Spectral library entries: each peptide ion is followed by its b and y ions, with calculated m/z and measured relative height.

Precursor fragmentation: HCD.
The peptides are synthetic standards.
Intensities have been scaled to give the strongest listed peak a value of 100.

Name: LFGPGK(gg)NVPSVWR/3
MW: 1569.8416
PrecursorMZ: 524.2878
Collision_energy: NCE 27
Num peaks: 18
175.1190 3 y_1
261.1598 24 b_2
318.1812 5 b_3
322.6794 29 y_5++
361.1983 3 y_2
414.7218 2 b_7++
460.2667 3 y_3
464.2560 4 b_8++
547.2987 11 y_4
627.3411 13 y_10++
644.3515 100 y_5
655.8518 38 y_11++
714.3933 3 b_6
729.3860 10 y_12++
743.4199 4 y_6
828.4363 7 b_7
857.4628 5 y_7
927.5047 8 b_8

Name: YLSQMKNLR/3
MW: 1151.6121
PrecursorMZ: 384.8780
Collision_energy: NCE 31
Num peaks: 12
175.1190 22 y_1
277.1547 4 b_2
288.2030 7 y_2
331.1943 6 y_5++
395.2236 6 y_6++
402.2459 43 y_3
438.7396 100 y_7++
495.2817 38 y_8++
530.3409 47 y_4
661.3814 83 y_5
789.4399 14 y_6
876.4720 12 y_7

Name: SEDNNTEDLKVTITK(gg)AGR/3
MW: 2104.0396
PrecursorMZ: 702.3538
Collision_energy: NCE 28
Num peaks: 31
175.1190 2 y_1
217.0819 38 b_2
232.1404 4 y_2
303.1775 10 y_3
323.6852 6 y_5++
332.1089 11 b_3
380.2272 2 y_6++
430.7511 4 y_7++
446.1518 3 b_4
480.2853 2 y_8++
544.3328 10 y_9++
545.3154 11 y_4
560.1947 3 b_5
600.8748 13 y_10++
623.2833 3 b_11++
646.3631 36 y_5
658.3882 10 y_11++
722.9095 17 y_12++
759.4471 20 y_6
773.4334 28 y_13++
830.4548 25 y_14++
860.4948 43 y_7
887.4763 32 y_15++
905.3119 2 b_8
937.4605 4 b_16++
944.9898 100 y_16++
959.5632 24 y_8
1009.5111 4 y_17++
1087.6582 8 y_9
1200.7423 3 y_10
1444.8118 2 y_12

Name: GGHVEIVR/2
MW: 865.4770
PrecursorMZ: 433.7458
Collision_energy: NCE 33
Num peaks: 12
175.1190 45 y_1
252.1091 66 b_3
274.1874 5 y_2
351.1775 8 b_4
376.7243 40 y_6++
387.2714 17 y_3
405.2350 8 y_7++
480.2201 8 b_5
516.3140 83 y_4
593.3042 5 b_6
615.3824 100 y_5
752.4413 3 y_6

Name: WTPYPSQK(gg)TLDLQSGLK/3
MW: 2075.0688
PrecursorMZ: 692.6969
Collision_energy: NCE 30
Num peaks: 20
147.1128 3 y_1
260.1969 2 y_2
288.1343 16 b_2
317.2183 3 y_3
404.2504 8 y_4
532.3090 5 y_5
608.8484 3 y_10++
645.3930 12 y_6
672.8777 3 y_11++
716.3937 5 y_12++
760.4199 20 y_7
764.9201 100 y_13++
846.4518 13 y_14++
873.5040 13 y_8
894.9781 38 y_15++
945.5020 4 y_16++
974.5517 16 y_9
1216.6896 4 y_10
1431.7802 2 y_12
1528.8330 5 y_13

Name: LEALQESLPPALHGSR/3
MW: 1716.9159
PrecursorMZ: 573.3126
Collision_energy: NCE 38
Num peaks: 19
175.1190 19 y_1
228.6193 3 y_4++
243.1339 46 b_2
285.1613 3 y_5++
314.1711 32 b_3
319.1725 10 y_3
369.2063 23 y_7++
417.7327 67 y_8++
456.2314 12 y_4
555.3137 5 b_5
569.3154 11 y_5
640.3525 12 y_6
737.4053 50 y_7
738.4019 15 y_14++
772.4094 4 b_15++
834.4581 100 y_8
947.5421 8 y_9
1034.5741 10 y_10
1163.6167 5 y_11

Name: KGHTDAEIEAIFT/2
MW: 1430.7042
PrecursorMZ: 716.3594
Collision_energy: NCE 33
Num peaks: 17
120.0655 9 y_1
267.1339 58 y_2
323.1826 4 b_3
370.1721 8 b_7++
424.2303 3 b_4
426.7141 23 b_8++
491.2354 64 b_9++
526.7540 58 b_10++
539.2573 6 b_5
583.2960 3 b_11++
610.2944 6 b_6
739.3369 31 b_7
852.4210 23 b_8
981.4636 26 b_9
1008.4884 1 y_9
1052.5007 100 b_10
1165.5848 43 b_11